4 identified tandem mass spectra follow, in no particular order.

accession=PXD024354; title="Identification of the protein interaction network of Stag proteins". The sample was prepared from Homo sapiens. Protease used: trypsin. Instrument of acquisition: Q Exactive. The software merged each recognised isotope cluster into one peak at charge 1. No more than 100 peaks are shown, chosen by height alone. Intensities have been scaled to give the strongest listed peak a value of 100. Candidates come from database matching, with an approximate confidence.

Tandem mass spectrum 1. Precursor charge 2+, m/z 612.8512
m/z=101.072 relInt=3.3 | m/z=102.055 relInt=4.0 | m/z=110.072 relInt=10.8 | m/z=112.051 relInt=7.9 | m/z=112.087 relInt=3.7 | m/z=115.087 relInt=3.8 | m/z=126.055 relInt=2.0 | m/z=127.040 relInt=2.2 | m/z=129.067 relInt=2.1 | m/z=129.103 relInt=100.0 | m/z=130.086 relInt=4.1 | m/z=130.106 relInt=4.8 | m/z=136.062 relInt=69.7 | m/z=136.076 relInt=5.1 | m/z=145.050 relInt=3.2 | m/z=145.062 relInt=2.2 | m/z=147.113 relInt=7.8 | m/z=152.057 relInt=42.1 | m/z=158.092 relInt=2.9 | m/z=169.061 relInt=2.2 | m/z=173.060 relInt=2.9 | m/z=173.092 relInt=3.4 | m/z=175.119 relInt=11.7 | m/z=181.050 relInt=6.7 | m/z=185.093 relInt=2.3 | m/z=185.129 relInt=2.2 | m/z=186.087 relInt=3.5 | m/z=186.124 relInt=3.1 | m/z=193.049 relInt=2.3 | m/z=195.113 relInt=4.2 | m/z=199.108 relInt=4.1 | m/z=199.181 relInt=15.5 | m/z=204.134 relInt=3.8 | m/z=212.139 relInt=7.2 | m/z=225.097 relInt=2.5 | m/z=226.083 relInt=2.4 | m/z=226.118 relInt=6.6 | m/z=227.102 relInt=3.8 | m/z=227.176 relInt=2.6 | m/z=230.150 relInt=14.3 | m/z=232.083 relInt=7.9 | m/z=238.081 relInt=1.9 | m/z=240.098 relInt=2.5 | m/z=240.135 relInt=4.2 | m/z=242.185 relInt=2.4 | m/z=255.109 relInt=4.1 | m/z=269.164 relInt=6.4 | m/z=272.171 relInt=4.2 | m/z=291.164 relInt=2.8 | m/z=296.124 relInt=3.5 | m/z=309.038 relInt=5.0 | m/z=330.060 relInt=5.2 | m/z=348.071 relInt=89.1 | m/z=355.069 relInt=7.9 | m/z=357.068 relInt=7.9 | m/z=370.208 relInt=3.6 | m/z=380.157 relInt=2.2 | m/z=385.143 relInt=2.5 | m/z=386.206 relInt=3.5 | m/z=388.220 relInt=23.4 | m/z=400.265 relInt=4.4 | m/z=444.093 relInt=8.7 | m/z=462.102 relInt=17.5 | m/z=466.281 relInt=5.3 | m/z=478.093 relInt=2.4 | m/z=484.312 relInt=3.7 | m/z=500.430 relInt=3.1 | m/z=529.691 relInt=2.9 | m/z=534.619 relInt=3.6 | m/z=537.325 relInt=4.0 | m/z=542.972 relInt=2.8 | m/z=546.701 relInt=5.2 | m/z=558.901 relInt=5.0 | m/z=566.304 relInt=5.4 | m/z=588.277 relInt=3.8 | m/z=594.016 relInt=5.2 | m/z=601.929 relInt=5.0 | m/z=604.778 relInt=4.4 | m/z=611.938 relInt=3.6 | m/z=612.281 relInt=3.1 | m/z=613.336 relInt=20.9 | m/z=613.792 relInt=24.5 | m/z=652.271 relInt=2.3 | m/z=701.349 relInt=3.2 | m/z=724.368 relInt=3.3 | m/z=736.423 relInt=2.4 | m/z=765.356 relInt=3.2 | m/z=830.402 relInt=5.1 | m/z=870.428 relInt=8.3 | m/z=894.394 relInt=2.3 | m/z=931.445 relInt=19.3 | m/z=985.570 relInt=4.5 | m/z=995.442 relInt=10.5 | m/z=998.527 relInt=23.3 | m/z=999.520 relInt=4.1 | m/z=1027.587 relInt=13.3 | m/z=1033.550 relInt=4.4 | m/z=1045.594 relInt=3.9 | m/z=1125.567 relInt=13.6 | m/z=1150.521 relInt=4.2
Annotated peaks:
129.10  y1-H2O+
388.22  y4+
998.53  y9+
199.18  a2+
870.43  y8+
147.11  y1+
130.11  y1-H2O+ M+1
130.09  y1-NH3+
102.06  E immonium
204.13  y2+
484.31  b4+
370.21  y4-H2O+
101.07  Q immonium
724.37  y7-NH3+
186.12  y2-H2O+
291.16  y3+
227.18  b2+
Match: IIKEQPQPSGK
Chance of being right: 0.90

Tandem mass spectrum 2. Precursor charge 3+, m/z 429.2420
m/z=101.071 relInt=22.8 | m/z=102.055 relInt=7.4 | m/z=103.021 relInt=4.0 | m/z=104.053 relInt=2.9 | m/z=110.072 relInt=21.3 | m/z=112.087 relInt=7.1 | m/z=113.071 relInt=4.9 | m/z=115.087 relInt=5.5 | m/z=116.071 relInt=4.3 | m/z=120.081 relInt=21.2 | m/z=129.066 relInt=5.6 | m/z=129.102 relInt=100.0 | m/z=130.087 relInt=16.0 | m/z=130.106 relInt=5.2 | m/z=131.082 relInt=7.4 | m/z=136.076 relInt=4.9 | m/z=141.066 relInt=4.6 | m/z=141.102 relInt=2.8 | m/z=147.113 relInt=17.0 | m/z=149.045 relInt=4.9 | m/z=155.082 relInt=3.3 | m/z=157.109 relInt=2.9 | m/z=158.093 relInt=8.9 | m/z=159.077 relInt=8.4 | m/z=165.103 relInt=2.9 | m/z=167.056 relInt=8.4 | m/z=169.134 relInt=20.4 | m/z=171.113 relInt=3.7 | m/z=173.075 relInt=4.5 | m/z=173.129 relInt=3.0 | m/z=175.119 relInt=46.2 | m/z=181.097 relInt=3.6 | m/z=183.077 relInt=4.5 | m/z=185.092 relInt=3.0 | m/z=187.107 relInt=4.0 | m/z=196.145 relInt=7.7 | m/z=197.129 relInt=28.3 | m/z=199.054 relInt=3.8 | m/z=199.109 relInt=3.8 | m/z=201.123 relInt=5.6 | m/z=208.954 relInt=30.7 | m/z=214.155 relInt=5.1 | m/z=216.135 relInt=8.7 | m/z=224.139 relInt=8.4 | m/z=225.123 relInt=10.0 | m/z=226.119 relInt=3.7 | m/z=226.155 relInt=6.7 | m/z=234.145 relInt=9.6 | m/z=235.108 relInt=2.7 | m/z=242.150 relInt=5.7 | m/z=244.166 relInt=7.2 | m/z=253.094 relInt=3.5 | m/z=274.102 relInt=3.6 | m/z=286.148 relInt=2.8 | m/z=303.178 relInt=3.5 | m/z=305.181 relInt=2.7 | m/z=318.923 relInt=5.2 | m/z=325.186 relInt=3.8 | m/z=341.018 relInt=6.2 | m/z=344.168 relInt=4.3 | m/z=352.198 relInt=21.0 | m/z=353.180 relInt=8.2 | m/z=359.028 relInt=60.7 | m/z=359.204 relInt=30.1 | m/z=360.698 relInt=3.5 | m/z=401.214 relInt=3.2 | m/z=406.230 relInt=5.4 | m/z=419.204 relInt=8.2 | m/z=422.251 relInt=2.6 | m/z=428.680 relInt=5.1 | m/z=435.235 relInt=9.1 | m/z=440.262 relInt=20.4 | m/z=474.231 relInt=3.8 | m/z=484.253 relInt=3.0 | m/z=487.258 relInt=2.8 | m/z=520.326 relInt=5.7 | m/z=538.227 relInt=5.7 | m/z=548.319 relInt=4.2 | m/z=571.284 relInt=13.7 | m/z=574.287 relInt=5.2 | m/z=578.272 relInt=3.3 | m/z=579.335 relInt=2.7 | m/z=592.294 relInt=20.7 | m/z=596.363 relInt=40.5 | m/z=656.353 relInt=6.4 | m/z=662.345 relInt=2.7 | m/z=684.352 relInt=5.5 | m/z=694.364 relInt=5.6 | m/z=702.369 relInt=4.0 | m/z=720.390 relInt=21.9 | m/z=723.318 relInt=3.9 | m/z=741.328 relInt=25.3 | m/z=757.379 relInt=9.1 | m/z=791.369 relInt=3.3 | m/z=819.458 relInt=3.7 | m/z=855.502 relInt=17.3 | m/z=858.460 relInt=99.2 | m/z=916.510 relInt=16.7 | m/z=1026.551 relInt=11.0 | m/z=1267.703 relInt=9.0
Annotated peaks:
129.10  y1-H2O+
101.07  a1+
720.39  y7+
352.20  b3-H2O+
592.29  y6+
147.11  y1+
916.51  y9+
130.09  y1-NH3+
1026.55  y10-H2O+
225.12  b2-NH3+
234.15  y2+
216.14  y2-H2O+
224.14  b2-H2O+
353.18  b3-NH3+
102.06  E immonium
242.15  b2+
406.23  y4+
574.29  y6-H2O+
130.11  y1-H2O+ M+1
214.16  a2+
548.32  b5-H2O+
325.19  int(QPV)
819.46  y8+
360.70  y7++
579.34  y11++
305.18  y3+
Match: QLQPVKGETASK
Chance of being right: 0.99

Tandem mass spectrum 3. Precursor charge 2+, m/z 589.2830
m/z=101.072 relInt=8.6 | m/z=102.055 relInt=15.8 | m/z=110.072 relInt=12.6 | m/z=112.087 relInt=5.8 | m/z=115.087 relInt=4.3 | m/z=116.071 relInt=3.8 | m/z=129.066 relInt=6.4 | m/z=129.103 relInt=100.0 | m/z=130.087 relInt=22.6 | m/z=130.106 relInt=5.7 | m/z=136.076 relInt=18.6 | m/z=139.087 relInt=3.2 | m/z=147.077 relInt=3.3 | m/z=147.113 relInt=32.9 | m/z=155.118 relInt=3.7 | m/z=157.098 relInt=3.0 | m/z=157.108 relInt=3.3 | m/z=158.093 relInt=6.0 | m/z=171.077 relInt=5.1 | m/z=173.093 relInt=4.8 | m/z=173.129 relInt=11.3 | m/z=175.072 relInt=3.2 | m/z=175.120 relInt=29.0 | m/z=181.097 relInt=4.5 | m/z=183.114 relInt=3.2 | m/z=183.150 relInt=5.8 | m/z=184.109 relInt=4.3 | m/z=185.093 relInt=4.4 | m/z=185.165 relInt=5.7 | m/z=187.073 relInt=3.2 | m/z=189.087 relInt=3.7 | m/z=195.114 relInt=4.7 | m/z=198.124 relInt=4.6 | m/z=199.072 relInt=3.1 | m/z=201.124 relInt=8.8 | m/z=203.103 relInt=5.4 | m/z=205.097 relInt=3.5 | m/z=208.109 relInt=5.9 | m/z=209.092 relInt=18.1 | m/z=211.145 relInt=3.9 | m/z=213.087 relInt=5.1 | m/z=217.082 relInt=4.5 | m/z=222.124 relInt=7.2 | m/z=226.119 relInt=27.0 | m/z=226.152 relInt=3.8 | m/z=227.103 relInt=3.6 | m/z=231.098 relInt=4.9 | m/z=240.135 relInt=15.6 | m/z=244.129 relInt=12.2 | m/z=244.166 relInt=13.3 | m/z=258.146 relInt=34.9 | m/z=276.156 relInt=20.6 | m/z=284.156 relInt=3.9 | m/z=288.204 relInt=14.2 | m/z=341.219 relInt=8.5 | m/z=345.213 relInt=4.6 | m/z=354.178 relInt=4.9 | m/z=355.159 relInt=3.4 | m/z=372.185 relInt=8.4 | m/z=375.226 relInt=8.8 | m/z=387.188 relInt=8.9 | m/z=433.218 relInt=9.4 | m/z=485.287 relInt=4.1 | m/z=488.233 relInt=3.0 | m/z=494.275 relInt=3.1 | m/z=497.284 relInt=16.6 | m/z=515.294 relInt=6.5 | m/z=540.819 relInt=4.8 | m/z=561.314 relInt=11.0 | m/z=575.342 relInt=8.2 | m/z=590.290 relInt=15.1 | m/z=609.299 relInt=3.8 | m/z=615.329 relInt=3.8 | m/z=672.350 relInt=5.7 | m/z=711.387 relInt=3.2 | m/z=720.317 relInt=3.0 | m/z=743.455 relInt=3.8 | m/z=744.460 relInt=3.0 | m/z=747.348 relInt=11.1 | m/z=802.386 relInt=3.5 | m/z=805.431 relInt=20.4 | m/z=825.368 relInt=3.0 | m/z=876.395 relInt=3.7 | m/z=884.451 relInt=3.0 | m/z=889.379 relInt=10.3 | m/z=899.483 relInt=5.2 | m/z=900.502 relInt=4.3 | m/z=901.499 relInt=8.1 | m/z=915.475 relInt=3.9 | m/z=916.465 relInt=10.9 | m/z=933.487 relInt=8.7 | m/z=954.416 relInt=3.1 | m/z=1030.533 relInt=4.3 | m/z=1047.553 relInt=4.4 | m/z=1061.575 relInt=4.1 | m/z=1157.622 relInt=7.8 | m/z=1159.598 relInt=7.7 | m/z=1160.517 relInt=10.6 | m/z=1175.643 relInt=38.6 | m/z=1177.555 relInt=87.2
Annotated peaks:
129.10  y1-H2O+
1177.56  parent+
147.11  y1+
130.09  y1-NH3+
102.06  E immonium
244.17  y2+
173.13  a2+
747.35  y7+
201.12  b2+
130.11  y1-H2O+ M+1
345.21  y3+
876.40  y8+
183.11  b2-H2O+
Match: LSTEADTDTPK
Chance of being right: 0.90

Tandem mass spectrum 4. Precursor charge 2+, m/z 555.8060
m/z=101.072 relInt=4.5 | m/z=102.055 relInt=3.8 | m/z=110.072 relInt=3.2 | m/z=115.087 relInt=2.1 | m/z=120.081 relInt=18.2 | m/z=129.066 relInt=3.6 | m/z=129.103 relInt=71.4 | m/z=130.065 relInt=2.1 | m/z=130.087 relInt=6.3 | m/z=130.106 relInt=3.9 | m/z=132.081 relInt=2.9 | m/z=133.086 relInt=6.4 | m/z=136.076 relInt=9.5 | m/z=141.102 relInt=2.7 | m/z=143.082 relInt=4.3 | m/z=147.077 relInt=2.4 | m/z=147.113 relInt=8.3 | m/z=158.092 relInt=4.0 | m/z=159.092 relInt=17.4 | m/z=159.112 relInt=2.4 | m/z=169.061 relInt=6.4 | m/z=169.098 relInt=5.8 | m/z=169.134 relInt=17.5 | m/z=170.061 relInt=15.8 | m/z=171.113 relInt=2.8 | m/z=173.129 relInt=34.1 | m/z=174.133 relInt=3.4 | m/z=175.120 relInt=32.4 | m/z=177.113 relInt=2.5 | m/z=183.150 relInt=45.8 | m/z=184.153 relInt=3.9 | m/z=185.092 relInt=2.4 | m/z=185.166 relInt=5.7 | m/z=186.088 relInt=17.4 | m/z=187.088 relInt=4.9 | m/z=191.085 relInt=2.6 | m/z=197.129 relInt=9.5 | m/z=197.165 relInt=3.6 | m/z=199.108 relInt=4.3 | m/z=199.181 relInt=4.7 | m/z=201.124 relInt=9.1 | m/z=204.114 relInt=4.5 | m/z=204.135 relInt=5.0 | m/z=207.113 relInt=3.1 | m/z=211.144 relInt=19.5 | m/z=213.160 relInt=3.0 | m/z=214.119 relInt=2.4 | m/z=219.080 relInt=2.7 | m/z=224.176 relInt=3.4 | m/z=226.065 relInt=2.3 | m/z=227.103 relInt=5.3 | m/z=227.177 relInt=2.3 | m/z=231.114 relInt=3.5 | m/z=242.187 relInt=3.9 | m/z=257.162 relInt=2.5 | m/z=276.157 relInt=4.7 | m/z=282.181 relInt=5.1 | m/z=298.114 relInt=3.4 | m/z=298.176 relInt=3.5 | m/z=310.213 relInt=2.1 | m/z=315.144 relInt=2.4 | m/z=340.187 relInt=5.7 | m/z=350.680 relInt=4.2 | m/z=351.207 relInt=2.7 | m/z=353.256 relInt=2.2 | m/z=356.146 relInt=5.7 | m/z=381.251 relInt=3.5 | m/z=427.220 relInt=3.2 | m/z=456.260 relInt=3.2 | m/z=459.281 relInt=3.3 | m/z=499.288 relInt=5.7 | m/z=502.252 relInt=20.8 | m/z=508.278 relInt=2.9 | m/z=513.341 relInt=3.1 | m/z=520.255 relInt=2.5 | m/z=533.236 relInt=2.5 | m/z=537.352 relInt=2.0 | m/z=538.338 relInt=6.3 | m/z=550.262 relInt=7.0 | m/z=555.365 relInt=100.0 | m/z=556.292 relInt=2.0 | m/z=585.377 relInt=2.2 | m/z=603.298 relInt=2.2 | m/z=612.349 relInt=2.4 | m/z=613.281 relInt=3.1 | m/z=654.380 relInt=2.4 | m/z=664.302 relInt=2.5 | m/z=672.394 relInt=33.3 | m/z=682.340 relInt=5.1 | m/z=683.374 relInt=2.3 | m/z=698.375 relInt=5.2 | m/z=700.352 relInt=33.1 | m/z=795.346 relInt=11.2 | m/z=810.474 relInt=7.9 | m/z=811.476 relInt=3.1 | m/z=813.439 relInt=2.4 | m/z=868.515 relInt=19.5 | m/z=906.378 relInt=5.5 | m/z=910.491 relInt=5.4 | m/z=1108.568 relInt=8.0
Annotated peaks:
129.10  y1-H2O+
173.13  a2+
700.35  y6+
502.25  y4+
201.12  b2+
147.11  y1+
130.09  y1-NH3+
910.49  y8+
682.34  y6-H2O+
276.16  y2+
350.68  y6++
130.11  y1-H2O+ M+1
102.06  E immonium
298.18  b3+
174.13  a2+ M+1
813.44  y7+
603.30  y5+
Match: SLPLPTPEEK
Chance of being right: 0.99